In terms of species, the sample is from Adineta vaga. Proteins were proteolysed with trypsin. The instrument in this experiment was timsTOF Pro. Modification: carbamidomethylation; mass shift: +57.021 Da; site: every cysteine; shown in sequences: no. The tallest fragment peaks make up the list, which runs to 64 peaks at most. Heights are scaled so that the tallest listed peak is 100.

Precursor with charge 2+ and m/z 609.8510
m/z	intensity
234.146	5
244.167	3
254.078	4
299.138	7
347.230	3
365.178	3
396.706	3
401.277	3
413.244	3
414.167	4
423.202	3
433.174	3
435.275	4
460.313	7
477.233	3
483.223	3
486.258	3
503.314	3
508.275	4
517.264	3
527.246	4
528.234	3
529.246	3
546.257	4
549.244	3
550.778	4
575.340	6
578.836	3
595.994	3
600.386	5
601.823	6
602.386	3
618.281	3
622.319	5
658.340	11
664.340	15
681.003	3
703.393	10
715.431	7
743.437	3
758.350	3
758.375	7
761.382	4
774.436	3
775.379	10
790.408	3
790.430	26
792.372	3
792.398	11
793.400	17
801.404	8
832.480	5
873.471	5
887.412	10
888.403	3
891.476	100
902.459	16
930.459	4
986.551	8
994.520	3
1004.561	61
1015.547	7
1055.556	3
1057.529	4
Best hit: TIITSQDLLSK (99%)
Modified residues: none | Chemical formula: C53H95N13O19 | Calculated monoisotopic mass: 1217.6867 Da | Error: +0.6 ppm | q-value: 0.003
Fragment ions: y2 (234.146), y3 (347.230), y4 (460.313), y5 (575.340), y6 (703.393), y7 (790.430), y8-H2O (873.471), y8 (891.476), y9-H2O (986.551), y9 (1004.561), b10-NH3 (1055.556)